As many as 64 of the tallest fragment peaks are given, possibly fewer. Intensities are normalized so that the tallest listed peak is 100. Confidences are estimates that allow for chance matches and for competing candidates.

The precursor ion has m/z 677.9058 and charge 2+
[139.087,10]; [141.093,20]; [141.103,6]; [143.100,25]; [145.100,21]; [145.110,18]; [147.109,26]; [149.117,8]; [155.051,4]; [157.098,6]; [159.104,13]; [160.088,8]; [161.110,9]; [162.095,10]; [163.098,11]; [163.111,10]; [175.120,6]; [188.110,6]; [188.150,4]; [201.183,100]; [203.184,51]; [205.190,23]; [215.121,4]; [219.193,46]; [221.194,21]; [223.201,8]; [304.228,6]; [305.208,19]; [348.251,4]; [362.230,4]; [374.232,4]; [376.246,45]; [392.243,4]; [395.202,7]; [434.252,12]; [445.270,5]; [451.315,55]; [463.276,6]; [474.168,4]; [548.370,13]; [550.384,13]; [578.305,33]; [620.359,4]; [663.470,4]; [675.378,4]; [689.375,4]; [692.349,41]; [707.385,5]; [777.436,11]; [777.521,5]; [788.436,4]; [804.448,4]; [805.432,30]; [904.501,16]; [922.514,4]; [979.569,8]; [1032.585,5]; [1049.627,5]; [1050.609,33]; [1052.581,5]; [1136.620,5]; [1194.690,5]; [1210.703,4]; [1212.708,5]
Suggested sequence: (itraq8)-ASDNLVK(itraq8) (secure)
Modifications: an iTRAQ 8-plex tag on the N-terminus and an iTRAQ 8-plex tag on K7 | Calculated monoisotopic mass: 1353.8077 Da | Error: -7.9 ppm | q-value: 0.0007 | Protein: Talin-1 (TLN1, Q9Y490) | Protein's organism: Homo sapiens | Measured neutral mass: 1353.797 Da | Order not shown by the fragments: none
Matched peaks:
| m/z | ion |
|---|---|
| 451.32 | y1 |
| 550.38 | y2 |
| 663.47 | y3 |
| 979.57 | y6 |
| 376.25 | b1 |
| 463.28 | b2 |
| 578.31 | b3 |
| 692.35 | b4 |
| 805.43 | b5 |
| 904.50 | b6 |
| 445.27 | b2-18 |
| 348.25 | a1 |
| 777.44 | a5 |

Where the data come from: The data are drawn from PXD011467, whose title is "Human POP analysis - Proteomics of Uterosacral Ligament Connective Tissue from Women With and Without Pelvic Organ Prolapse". In terms of species, the sample is from Homo sapiens. Tissue ground in liquid nitrogen, extracted in SDS/DTT/Tris buffer at 95 °C with sonication, tryptic digestion, iTRAQ labelling, LC-MS/MS on a Q Exactive. Proteolysis: trypsin. Acquired on Q Exactive.